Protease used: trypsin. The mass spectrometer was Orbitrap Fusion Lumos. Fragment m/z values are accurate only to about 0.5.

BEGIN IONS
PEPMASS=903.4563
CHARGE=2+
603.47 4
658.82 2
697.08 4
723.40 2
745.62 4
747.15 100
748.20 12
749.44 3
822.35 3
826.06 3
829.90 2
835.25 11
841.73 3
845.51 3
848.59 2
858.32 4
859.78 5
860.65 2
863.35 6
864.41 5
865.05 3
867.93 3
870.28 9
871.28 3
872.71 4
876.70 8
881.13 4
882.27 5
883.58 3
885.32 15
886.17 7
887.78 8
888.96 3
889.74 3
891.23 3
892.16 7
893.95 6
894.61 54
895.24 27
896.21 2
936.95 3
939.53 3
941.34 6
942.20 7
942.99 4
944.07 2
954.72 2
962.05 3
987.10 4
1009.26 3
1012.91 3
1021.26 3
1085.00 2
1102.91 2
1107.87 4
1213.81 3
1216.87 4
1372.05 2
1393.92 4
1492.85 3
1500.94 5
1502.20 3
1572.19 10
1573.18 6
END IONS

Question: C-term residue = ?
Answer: Arginine, i.e. R.

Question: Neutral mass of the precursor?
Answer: Multiplying (m/z − 1.00728) by 2 gives a neutral mass of 1804.898 Da.

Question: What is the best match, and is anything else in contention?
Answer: HPAEGTEAAPLESIEVR
Confidence: secure

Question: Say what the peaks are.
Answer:
603.47,y5
835.25,y16 2+
845.51,y7
894.61,p-H2O 2+
1213.81,y11
1500.94,y14
1572.19,y15
1573.18,y15 isotope

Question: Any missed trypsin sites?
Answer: None present.